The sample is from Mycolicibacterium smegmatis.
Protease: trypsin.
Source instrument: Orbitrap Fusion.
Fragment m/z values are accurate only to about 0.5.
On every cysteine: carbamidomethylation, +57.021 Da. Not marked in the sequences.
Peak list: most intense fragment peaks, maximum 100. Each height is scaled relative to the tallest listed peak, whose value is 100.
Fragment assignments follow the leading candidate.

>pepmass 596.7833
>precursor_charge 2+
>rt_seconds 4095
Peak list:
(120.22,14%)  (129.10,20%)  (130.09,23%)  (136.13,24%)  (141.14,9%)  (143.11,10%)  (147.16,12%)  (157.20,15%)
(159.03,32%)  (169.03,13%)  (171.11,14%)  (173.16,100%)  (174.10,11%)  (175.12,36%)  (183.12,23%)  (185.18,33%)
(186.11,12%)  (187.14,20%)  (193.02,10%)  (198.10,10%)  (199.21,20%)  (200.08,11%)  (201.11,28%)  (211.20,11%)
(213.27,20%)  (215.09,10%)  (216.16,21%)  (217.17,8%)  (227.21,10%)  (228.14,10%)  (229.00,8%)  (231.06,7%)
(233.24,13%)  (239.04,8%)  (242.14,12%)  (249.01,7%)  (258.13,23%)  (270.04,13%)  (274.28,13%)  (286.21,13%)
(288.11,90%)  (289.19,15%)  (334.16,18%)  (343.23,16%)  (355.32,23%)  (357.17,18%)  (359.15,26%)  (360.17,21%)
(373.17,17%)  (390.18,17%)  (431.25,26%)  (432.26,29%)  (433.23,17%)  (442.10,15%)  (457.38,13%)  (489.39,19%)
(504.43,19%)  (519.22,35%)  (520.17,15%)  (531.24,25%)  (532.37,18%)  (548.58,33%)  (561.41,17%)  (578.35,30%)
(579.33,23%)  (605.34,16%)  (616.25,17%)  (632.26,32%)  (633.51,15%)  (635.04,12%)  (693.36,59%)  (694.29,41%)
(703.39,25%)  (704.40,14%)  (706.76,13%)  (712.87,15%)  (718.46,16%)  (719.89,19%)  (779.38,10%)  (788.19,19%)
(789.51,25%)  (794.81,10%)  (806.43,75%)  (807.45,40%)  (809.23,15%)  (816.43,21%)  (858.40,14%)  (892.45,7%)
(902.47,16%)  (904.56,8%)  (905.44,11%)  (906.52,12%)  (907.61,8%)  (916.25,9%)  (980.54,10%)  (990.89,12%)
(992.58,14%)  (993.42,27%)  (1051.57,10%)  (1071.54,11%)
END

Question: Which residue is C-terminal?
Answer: R = arginine.

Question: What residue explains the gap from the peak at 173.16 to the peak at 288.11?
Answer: Between the peaks lies a gap of 114.95, matching aspartate (D), for which the residue mass is 115.03.

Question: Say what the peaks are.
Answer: 175.12 is y1, 431.25 is y5, 578.35 is y6, 693.36 is y7, 806.43 is y8, 905.44 is y9, 173.16 is b2, 288.11 is b3, 286.21 is y3-NH3, 343.23 is y4-NH3, 270.04 is b3-H2O, 359.15 is a4, 120.22 is imm. F, 807.45 is y8 iso1

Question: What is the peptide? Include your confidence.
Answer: DGDVLDFAGGAR [high]